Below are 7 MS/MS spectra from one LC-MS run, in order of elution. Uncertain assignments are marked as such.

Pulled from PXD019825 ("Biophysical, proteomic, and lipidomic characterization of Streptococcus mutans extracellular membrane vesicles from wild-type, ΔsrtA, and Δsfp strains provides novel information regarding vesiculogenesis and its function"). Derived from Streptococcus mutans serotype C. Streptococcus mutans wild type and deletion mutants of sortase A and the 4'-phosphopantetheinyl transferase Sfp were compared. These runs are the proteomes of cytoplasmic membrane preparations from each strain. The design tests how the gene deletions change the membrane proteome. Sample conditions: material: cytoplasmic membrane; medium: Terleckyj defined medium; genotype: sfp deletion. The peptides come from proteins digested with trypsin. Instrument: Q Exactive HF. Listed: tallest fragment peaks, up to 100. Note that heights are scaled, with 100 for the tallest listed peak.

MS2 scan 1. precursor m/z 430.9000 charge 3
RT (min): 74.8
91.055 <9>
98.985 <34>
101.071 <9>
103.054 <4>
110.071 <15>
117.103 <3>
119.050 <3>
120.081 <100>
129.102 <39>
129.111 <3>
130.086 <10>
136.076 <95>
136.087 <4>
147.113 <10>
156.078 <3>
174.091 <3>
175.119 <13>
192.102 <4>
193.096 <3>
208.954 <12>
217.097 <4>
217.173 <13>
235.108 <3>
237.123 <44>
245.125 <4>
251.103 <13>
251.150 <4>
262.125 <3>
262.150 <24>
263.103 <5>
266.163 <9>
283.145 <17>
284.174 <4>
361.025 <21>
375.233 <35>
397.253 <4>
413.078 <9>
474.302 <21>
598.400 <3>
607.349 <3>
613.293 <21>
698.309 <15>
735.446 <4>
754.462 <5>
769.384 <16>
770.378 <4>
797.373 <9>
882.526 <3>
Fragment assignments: no assignments
ID: no peptide assigned

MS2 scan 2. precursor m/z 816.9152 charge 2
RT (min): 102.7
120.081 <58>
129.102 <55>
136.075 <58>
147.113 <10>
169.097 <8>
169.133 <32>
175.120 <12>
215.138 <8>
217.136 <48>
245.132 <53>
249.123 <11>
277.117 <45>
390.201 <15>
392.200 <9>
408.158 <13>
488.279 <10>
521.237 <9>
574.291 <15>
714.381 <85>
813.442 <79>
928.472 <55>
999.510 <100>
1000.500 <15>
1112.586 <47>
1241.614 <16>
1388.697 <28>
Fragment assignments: no assignments
ID: none found

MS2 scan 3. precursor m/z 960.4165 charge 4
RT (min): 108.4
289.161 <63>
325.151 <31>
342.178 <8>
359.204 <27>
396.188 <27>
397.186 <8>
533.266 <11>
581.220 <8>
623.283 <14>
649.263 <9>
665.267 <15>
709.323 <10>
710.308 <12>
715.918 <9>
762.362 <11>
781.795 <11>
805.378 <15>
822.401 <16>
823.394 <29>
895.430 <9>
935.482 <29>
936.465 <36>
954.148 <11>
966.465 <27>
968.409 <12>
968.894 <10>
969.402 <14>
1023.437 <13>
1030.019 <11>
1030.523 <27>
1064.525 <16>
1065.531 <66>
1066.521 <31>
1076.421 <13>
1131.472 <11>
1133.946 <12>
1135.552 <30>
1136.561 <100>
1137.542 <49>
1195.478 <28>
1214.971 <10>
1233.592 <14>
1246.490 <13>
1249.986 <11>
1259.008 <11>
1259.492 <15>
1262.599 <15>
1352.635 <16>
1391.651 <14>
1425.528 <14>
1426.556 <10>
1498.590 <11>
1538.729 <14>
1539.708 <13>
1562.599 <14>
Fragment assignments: no assignments
ID: unidentified

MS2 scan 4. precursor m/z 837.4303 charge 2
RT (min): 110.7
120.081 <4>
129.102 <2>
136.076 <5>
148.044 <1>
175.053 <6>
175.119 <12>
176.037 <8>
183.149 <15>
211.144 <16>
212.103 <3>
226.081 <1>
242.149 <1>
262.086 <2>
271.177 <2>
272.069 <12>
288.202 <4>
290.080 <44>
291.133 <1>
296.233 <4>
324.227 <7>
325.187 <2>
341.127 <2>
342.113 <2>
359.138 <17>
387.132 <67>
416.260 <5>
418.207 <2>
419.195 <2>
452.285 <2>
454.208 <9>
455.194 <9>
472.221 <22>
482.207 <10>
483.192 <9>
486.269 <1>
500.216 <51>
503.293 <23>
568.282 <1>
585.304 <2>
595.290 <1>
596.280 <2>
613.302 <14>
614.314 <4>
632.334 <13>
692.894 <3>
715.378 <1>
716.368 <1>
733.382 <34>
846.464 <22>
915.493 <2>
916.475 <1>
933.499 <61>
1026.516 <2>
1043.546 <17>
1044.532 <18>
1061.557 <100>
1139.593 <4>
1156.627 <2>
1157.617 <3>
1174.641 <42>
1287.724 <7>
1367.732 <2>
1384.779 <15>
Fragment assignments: no assignments
ID: none found

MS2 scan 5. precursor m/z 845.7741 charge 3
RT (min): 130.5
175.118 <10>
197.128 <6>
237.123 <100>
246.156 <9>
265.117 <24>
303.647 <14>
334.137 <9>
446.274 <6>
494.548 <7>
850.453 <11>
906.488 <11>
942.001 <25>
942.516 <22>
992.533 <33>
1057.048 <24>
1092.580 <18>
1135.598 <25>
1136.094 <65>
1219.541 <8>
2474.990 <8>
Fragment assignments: no assignments
ID: not identified

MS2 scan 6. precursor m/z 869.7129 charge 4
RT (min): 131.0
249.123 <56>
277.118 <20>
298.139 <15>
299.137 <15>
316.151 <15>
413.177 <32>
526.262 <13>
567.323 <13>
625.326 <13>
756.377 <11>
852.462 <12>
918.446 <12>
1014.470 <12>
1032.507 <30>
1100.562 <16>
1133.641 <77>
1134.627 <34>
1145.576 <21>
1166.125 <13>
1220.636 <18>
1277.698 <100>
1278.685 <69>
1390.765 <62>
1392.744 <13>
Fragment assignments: no assignments
ID: unassigned

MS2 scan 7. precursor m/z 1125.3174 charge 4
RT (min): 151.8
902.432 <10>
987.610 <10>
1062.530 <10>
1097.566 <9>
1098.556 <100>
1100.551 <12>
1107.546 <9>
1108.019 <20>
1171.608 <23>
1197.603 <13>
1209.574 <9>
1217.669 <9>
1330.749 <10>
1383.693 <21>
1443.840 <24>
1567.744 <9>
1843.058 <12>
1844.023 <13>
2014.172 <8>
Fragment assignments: no assignments
ID: unassigned